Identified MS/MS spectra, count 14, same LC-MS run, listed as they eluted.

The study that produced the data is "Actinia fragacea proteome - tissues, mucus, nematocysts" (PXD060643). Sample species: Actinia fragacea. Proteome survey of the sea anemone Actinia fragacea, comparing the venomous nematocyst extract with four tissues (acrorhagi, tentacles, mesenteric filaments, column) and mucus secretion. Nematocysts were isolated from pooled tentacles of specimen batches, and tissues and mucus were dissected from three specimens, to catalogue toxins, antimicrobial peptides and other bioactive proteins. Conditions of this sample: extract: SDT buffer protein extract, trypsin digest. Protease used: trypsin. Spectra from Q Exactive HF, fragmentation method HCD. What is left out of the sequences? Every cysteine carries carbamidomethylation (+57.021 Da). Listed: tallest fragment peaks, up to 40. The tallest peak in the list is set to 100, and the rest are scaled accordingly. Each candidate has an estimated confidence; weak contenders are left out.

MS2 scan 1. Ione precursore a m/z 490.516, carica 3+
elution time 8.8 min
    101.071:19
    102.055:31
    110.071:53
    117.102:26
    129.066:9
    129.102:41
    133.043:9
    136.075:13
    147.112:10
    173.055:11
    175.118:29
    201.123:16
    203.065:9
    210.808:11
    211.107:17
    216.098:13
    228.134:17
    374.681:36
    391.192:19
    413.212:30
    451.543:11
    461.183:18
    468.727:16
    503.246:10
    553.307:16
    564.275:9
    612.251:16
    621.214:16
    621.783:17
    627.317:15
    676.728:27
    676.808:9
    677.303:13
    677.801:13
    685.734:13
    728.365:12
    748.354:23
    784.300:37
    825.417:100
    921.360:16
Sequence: VECCHGDYCNR, 99%
Mods: only the fixed ones
Molecular formula: C56H84N20O21S3
Theoretical neutral mass: 1468.5282 Da
Bond coverage: 6 of 10
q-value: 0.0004
Protein: Uncharacterized protein LOC116287521 (LOC116287521, A0A6P8H0Z5)
Observed mass: 1468.526 Da
Order taken from the database: G6-D7, Y8-N10
Peak labels:
102.055,imm(E)
110.071,imm(H)
133.043,imm(C(cam))
136.075,imm(Y)
175.118,y1
201.123,a2
211.107,b2-H2O
461.183,y7^2+
612.251,y4
621.214,y9^2+
676.728,y10-H2O^2+
685.734,y10^2+
784.300,y6
921.360,y7

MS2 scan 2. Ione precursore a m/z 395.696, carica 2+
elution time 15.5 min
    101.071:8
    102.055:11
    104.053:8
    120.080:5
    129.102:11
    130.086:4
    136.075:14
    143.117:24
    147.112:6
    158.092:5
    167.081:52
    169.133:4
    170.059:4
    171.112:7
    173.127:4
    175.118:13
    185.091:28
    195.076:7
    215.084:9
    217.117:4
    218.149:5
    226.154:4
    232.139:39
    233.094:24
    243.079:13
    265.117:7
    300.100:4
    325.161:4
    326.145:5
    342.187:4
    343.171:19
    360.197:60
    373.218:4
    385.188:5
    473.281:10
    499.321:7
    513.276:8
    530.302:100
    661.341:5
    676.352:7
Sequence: EMGLQGR, 99%
Mods: none
Molecular formula: C31H55N11O11S
Theoretical neutral mass: 789.3803 Da
Bond coverage: 6 of 6
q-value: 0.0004
Protein: Myotrophin-like (LOC116286781, A0A6P8GY91)
Observed mass: 789.377 Da
Order taken from the database: none
Peak labels:
101.071,imm(Q)
102.055,a1
104.053,imm(M)
143.117,internal GL-CO
158.092,y1-NH3
171.112,internal GL
175.118,y1
232.139,y2
233.094,a2
243.079,b2-H2O
300.100,b3-H2O
342.187,y3-H2O
343.171,y3-NH3
360.197,y3
473.281,y4
513.276,y5-NH3
530.302,y5
661.341,y6

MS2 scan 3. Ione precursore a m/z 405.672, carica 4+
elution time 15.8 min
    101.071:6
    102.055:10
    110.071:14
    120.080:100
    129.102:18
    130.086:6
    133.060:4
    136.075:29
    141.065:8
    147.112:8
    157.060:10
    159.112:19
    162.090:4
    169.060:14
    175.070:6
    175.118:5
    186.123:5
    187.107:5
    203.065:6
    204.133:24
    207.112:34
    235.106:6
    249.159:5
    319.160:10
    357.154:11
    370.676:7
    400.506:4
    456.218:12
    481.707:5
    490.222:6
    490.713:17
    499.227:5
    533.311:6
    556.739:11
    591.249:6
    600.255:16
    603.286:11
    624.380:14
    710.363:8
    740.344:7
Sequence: EGSFSDQEHFHDGK, 99%
Mods: none
Molecular formula: C69H94N20O26
Theoretical neutral mass: 1618.6648 Da
Bond coverage: 9 of 13
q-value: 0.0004
Protein: Reticulocalbin-3 (LOC116295890, A0A6P8HTJ0)
Observed mass: 1618.659 Da
Order taken from the database: E1-F4, Q7-E8
Peak labels:
101.071,imm(Q)
102.055,a1
110.071,imm(H)
120.080,imm(F)
129.102,y1-H2O
130.086,y1-NH3
147.112,y1
169.060,b2-H2O
175.070,internal SD-CO
186.123,y2-H2O
187.107,y2-NH3
203.065,internal SD
204.133,y2
207.112,internal SF-CO
235.106,internal SF
319.160,y3
370.676,y6^2+
400.506,y10^3+
456.218,y4
490.222,y8-H2O^2+
490.713,y8-NH3^2+
499.227,y8^2+
556.739,y9^2+
591.249,y10-H2O^2+
600.255,y10^2+
603.286,y5
740.344,y6

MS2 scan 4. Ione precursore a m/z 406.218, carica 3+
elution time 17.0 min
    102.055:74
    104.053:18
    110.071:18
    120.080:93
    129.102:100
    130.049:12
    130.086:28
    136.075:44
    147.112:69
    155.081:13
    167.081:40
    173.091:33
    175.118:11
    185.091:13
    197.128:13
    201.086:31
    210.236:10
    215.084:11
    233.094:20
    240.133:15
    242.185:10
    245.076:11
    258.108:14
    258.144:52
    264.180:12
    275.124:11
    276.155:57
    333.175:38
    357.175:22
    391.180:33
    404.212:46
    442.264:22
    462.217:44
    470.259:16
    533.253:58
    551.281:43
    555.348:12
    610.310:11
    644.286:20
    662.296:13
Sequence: LKAELEAADEK, 99%
Mods: none
Molecular formula: C52H89N13O20
Theoretical neutral mass: 1215.6347 Da
Bond coverage: 8 of 10
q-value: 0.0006
Protein: Major antigen-like (LOC116302485, A0A6P8ILG1)
Observed mass: 1215.632 Da
Order taken from the database: L1-K2, A3-E4
Peak labels:
102.055,imm(E)
129.102,y1-H2O
130.086,y1-NH3
147.112,y1
242.185,b2
258.108,internal AAD
258.144,y2-H2O
276.155,y2
391.180,y3
442.264,b4
462.217,y4
533.253,y5
555.348,b5
644.286,y6-H2O
662.296,y6

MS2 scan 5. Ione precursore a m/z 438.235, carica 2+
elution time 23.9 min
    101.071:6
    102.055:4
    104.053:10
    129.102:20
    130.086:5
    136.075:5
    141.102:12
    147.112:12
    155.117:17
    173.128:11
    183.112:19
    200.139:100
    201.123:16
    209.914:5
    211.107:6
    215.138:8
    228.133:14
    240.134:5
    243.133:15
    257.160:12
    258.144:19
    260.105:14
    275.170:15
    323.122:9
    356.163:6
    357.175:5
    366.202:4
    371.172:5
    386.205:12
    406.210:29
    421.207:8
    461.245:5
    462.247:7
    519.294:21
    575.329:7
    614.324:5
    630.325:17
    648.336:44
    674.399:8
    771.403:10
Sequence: NIEIMQK, 99%
Mods: none
Molecular formula: C37H66N10O12S
Theoretical neutral mass: 874.4582 Da
Bond coverage: 5 of 6
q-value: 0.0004
Protein: Tropomyosin-2-like (LOC116295717, A0A6P8I3W1)
Observed mass: 874.455 Da
Order taken from the database: N1-I2
Peak labels:
101.071,imm(Q)
102.055,imm(E)
104.053,imm(M)
129.102,y1-H2O
130.086,y1-NH3
147.112,y1
200.139,a2
211.107,b2-NH3
215.138,internal IE-CO
228.133,b2
243.133,internal IE
257.160,y2-H2O
258.144,y2-NH3
260.105,internal MQ
275.170,y2
357.175,b3
406.210,y3
519.294,y4
630.325,y5-H2O
648.336,y5

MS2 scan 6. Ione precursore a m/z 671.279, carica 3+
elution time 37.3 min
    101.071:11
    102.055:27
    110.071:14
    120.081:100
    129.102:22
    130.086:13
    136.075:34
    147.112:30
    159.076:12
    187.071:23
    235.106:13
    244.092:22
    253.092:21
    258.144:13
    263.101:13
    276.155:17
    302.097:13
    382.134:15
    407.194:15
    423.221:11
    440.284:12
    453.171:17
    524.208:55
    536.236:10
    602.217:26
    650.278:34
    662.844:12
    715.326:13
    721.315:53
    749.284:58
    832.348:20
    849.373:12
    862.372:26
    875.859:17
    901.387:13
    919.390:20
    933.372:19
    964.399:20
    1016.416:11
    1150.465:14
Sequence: YDHDAFLGEDQANEMEK, 99%
Mods: none
Molecular formula: C85H122N22O33S
Theoretical neutral mass: 2010.8265 Da
Bond coverage: 12 of 16
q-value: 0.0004
Protein: Reticulocalbin-3 (LOC116295890, A0A6P8HTJ0)
Observed mass: 2010.815 Da
Order taken from the database: Y1-A5
Peak labels:
101.071,imm(Q)
102.055,imm(E)
110.071,imm(H)
120.081,imm(F)
129.102,y1-H2O
130.086,y1-NH3
136.075,imm(Y)
147.112,y1
159.076,internal DA-CO
187.071,internal DA
244.092,internal DQ
253.092,internal DH
258.144,y2-H2O
276.155,y2
302.097,internal GED
407.194,y3
536.236,y4
602.217,b5
650.278,y5
721.315,y6
749.284,b6
832.348,y7-NH3
849.373,y7
862.372,b7
901.387,b8-H2O
919.390,b8
933.372,b16^2+
964.399,y8
1150.465,y10

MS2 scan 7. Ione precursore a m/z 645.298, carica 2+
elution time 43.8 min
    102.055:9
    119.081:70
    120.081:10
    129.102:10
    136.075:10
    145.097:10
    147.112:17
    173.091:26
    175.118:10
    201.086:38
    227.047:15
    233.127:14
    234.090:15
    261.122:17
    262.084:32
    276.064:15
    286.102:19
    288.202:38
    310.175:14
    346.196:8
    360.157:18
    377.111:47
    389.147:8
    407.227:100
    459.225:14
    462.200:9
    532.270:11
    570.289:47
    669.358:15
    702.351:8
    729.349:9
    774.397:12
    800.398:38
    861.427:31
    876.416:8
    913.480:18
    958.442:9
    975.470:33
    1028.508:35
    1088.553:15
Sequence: TCDIMVYPYK, 99%
Mods: only the fixed ones
Molecular formula: C58H88N12O17S2
Theoretical neutral mass: 1288.5832 Da
Bond coverage: 8 of 9
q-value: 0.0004
Protein: Zinc finger CCHC domain-containing protein 24-like (LOC116286994, A0A6P8H9R6)
Observed mass: 1288.581 Da
Order taken from the database: T1-C2
Peak labels:
129.102,y1-H2O
136.075,imm(Y)
147.112,y1
233.127,internal YP-CO
234.090,a2
261.122,internal YP
262.084,b2
276.064,internal CD
310.175,y2
360.157,internal DIM
377.111,b3
389.147,internal CDI
407.227,y3
459.225,internal DIMV
570.289,y4
669.358,y5
800.398,y6
913.480,y7
1028.508,y8

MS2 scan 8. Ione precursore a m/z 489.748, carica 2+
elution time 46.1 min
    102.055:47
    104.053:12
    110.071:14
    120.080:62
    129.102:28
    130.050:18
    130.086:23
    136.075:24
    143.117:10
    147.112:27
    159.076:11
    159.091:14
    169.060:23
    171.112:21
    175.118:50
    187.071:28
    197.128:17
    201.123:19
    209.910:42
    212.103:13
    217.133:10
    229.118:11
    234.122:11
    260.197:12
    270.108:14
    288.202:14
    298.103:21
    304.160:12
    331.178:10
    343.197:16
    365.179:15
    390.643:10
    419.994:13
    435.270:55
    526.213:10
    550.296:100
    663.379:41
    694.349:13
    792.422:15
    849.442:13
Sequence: EGELDFIR, 99%
Mods: none
Molecular formula: C43H67N11O15
Theoretical neutral mass: 977.4818 Da
Bond coverage: 7 of 7
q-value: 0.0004
Protein: Major vault protein (LOC116291279, A0A6P8HEW9)
Observed mass: 977.481 Da
Order taken from the database: none
Peak labels:
102.055,a1
120.080,imm(F)
159.076,a2
169.060,b2-H2O
175.118,y1
187.071,b2
201.123,internal LD-CO
229.118,internal LD
288.202,y2
298.103,b3-H2O
435.270,y3
526.213,b5-H2O
550.296,y4
663.379,y5
792.422,y6
849.442,y7

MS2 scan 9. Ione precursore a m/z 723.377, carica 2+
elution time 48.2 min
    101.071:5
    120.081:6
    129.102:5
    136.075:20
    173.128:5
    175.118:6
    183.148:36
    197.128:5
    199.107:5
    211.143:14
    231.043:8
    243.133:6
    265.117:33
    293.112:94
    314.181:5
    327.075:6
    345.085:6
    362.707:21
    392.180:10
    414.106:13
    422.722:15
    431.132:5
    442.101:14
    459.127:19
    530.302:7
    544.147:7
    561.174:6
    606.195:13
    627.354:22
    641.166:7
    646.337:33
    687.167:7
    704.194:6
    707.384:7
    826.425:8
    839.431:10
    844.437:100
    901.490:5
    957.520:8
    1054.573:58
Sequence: YEVPIPTPSVSEK, 90%
Mods: none
Molecular formula: C66H104N14O22
Theoretical neutral mass: 1444.7450 Da
Bond coverage: 5 of 12
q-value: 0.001
Protein: Lysosomal alpha-glucosidase-like (LOC116308764, A0A6P8J4W8)
Observed mass: 1444.739 Da
Order taken from the database: Y1-E2, P6-T7, P8-K13
Peak labels:
129.102,y1-H2O
136.075,imm(Y)
183.148,internal PI-CO
197.128,internal VP
199.107,internal PT
211.143,internal PI
265.117,a2
293.112,b2
392.180,b3
422.722,y8^2+
646.337,y6
826.425,y8-H2O
844.437,y8
957.520,y9
1054.573,y10

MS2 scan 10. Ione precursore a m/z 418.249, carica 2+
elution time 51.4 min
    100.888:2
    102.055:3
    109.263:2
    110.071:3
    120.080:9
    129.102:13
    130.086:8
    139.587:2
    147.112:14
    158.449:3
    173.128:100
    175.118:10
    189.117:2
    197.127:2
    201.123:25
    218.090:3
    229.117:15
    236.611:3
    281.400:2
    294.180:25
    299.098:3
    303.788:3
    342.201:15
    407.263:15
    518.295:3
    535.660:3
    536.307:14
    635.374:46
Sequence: SLVELFK, 98%
Mods: none
Molecular formula: C40H66N8O11
Theoretical neutral mass: 834.4851 Da
Bond coverage: 5 of 6
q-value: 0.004
Protein: EH domain-binding protein 1-like isoform X1 (LOC116292830, A0A6P8HTM4)
Observed mass: 834.483 Da
Order taken from the database: S1-L2
Peak labels:
102.055,imm(E)
120.080,imm(F)
129.102,y1-H2O
130.086,y1-NH3
147.112,y1
173.128,a2
201.123,b2
229.117,internal VE
294.180,y2
342.201,internal LVE
407.263,y3
518.295,y4-H2O
536.307,y4
635.374,y5

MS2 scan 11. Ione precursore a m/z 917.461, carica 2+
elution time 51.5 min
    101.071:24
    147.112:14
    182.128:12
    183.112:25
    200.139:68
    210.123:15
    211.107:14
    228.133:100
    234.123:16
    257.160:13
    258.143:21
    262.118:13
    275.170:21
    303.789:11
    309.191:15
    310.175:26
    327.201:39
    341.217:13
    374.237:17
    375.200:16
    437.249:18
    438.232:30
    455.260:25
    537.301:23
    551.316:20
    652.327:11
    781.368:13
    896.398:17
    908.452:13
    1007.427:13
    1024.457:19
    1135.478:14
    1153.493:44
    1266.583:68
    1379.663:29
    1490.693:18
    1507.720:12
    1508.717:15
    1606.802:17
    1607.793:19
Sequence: QVVQILEQDEDYVQK, 99%
Mods: none
Molecular formula: C80H128N20O29
Theoretical neutral mass: 1832.9156 Da
Bond coverage: 13 of 14
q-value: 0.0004
Protein: Nucleobindin-2-like (LOC116300255, A0A6P8IEY0)
Observed mass: 1832.907 Da
Order taken from the database: Q1-V2
Peak labels:
101.071,a1
147.112,y1
200.139,a2
210.123,b2-H2O
211.107,b2-NH3
228.133,b2
257.160,y2-H2O
258.143,y2-NH3
275.170,y2
309.191,b3-H2O
310.175,b3-NH3
327.201,b3
341.217,internal VQI
374.237,y3
437.249,b4-H2O
438.232,b4-NH3
455.260,b4
537.301,y4
551.316,b5-NH3
652.327,y5
781.368,y6
896.398,y7
908.452,precursor-H2O^2+
1007.427,y8-NH3
1024.457,y8
1135.478,y9-H2O
1153.493,y9
1266.583,y10
1379.663,y11
1490.693,y12-NH3
1507.720,y12
1508.717,y12 isotope
1606.802,y13
1607.793,y13 isotope

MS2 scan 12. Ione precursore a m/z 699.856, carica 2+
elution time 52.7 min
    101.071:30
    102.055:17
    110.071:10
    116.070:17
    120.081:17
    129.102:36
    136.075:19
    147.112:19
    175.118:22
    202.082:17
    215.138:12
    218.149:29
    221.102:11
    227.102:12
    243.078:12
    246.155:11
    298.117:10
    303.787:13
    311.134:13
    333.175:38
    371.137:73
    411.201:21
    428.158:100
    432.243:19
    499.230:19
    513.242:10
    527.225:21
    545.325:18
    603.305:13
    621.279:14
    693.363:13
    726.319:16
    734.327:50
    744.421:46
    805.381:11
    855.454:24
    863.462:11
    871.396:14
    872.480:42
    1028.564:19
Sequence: [-17.0265]-QMQGVQAQLVDAK, 99%
Mods: cyclisation to pyroglutamate on the N-terminus
Molecular formula: C59H99N17O20S
Theoretical neutral mass: 1397.6973 Da
Bond coverage: 11 of 12
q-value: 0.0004
Protein: Myosin-10-like (LOC116307794, A0A6P8J216)
Observed mass: 1397.697 Da
Order taken from the database: Q1-M2
Peak labels:
101.071,imm(Q)
129.102,y1-H2O
147.112,y1
218.149,y2
243.078,b2
333.175,y3
371.137,b3
428.158,b4
432.243,y4
499.230,a5
527.225,b5
545.325,y5
726.319,b7
744.421,y7
855.454,y8-NH3
872.480,y8
1028.564,y10

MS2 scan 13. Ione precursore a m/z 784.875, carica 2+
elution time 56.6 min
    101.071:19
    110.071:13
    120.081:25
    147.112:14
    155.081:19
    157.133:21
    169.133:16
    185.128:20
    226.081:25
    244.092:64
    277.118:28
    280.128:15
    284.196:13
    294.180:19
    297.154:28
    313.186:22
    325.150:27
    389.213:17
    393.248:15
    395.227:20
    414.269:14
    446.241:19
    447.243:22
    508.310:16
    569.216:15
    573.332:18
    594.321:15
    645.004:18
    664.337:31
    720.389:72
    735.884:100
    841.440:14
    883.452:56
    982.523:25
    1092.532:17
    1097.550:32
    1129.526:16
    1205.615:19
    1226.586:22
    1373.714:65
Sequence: ENVEDVYPDITFK, 99%
Mods: none
Molecular formula: C71H105N15O25
Theoretical neutral mass: 1567.7406 Da
Bond coverage: 10 of 12
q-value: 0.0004
Protein: Integrin alpha-6-like isoform X1 (LOC116297962, A0A6P8IBG7)
Observed mass: 1567.735 Da
Order taken from the database: E1-N2, P8-D9
Peak labels:
120.081,imm(F)
147.112,y1
226.081,b2-H2O
244.092,b2
294.180,y2
325.150,b3-H2O
395.227,y3
508.310,y4
569.216,b5-H2O
720.389,y6
883.452,y7
982.523,y8
1097.550,y9
1226.586,y10

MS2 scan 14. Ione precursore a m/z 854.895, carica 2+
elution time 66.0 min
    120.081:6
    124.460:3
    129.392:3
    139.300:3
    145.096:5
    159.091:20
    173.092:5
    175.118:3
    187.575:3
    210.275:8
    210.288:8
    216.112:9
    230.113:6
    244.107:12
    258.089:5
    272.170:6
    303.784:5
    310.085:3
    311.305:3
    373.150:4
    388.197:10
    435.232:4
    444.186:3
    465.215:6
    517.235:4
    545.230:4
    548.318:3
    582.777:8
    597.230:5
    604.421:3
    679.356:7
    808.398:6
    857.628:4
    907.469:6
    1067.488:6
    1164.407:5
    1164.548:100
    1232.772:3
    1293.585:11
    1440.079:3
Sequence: TAGWEPCVEMLYPR, 99%
Mods: only the fixed ones
Molecular formula: C76H113N19O22S2
Theoretical neutral mass: 1707.7749 Da
Bond coverage: 12 of 13
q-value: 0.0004
Observed mass: 1707.775 Da
Order taken from the database: T1-A2
Peak labels:
145.096,a2
159.091,imm(W)
173.092,b2
175.118,y1
216.112,internal GW-CO
230.113,b3
244.107,internal GW
258.089,internal PC
272.170,y2
373.150,internal GWE
435.232,y3
444.186,internal AGWE
517.235,a5
545.230,b5
548.318,y4
582.777,y9^2+
679.356,y5
808.398,y6
907.469,y7
1067.488,y8
1164.548,y9
1293.585,y10